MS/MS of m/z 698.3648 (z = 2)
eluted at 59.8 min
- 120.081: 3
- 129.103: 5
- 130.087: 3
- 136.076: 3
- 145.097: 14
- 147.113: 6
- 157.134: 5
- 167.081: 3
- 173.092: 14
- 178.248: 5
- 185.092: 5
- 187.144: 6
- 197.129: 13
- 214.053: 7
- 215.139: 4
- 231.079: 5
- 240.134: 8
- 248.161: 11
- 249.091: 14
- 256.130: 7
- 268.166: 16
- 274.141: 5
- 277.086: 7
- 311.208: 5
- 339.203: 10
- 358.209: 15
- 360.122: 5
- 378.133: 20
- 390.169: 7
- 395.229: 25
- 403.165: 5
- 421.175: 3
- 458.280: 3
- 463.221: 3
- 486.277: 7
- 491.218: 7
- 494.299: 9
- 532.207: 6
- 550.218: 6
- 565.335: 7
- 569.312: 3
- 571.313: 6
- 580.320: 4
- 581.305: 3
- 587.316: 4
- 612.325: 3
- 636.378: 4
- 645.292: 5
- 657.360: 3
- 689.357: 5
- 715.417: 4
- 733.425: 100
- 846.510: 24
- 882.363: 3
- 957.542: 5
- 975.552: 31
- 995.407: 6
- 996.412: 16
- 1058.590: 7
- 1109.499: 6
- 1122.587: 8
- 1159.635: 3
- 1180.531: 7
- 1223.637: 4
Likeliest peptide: TATM[Oxidation]ELPAAVFTK, probability 99%
Mods: oxidation on M4
Molecular formula: C62H102N14O20S
Calculated mass: 1394.7116 Da
Share of listed intensity explained: 76%
Bond coverage: 11 of 12
Observed mass: 1394.715 Da
Marked peaks: [(733.425, "y7"), (975.552, "y9"), (395.229, "y3"), (846.510, "y8"), (378.133, "int. TM[Oxidation]E"), (358.209, "y7-H2O++"), (145.097, "a2"), (173.092, "b2"), (249.091, "int. TM[Oxidation]"), (248.161, "y2"), (339.203, "int. PAAV"), (494.299, "y4"), (240.134, "int. PAA"), (1122.587, "y10"), (277.086, "int. M[Oxidation]E"), (491.218, "int. TM[Oxidation]EL"), (1058.590, "y10-CH4SO"), (390.169, "int. M[Oxidation]EL"), (565.335, "y5"), (256.130, "b3-H2O"), (532.207, "b5-H2O"), (147.113, "y1"), (550.218, "b5"), (274.141, "b3"), (957.542, "y9-H2O"), (360.122, "int. TM[Oxidation]E-H2O"), (403.165, "b4-H2O"), (129.103, "y1-H2O"), (645.292, "b6-H2O"), (689.357, "precursor-H2O++"), (231.079, "int. TM[Oxidation]-H2O"), (587.316, "int. PAAVFT"), (715.417, "y7-H2O"), (1223.637, "y11"), (636.378, "y6"), (580.320, "y11-CH4SO++"), (1159.635, "y11-CH4SO"), (120.081, "Imm-F"), (612.325, "y11++"), (130.087, "y1-NH3"), (421.175, "b4")]

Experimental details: The origin of the sample is Moorella thermoacetica ATCC 39073. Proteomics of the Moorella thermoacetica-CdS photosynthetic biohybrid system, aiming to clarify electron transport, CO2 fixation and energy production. Conditions of this sample: strain: ATCC 39073. Proteins were subjected to digestion with trypsin. Instrument = Orbitrap Fusion Lumos; fragmentation = HCD.